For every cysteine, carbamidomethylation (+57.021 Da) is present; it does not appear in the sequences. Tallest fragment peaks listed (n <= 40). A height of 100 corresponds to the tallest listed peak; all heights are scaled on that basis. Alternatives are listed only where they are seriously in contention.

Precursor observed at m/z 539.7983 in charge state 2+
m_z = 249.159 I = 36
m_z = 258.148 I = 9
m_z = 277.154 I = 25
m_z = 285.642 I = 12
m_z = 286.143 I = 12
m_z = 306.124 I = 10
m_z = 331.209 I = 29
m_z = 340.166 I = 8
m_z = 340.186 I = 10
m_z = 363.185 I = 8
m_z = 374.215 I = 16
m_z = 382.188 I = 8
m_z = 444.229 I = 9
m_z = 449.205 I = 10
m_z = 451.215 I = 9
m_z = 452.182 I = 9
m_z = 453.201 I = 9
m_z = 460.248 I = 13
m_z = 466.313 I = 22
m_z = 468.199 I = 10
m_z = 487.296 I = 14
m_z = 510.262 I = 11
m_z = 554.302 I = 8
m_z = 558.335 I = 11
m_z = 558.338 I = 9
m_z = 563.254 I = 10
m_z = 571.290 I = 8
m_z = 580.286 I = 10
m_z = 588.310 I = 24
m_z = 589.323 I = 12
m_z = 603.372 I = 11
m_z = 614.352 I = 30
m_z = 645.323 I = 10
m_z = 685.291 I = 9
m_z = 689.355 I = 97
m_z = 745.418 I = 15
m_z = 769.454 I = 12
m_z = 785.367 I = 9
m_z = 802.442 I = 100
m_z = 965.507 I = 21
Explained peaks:
m/z 249.159: a2
m/z 277.154: b2
m/z 286.143: y5-NH3 2+
m/z 331.209: y3
m/z 460.248: y4
m/z 571.290: y5-NH3
m/z 588.310: y5
m/z 689.355: y6
m/z 802.442: y7
m/z 965.507: y8
Best hit: LYITQEGVR (almost certain)
PTMs: none
Elemental formula: C48H79N13O15
Calculated mass: 1077.5819 Da
Precursor mass error: +0.2 ppm
Matched intensity: 52%
Cleavages seen: 6 of 8
Precursor neutral mass: 1077.582 Da
Order not shown by the fragments: G7-R9

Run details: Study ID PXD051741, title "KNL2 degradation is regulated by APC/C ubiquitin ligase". Source species: Arabidopsis thaliana. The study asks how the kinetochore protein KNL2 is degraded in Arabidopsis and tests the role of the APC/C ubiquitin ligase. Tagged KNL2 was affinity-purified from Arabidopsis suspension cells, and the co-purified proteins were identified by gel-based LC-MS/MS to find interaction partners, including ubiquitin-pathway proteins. Experimental condition: extract: IgG bead affinity purification, in-gel tryptic digest. Digestion protease: trypsin. The spectra were recorded on maXis.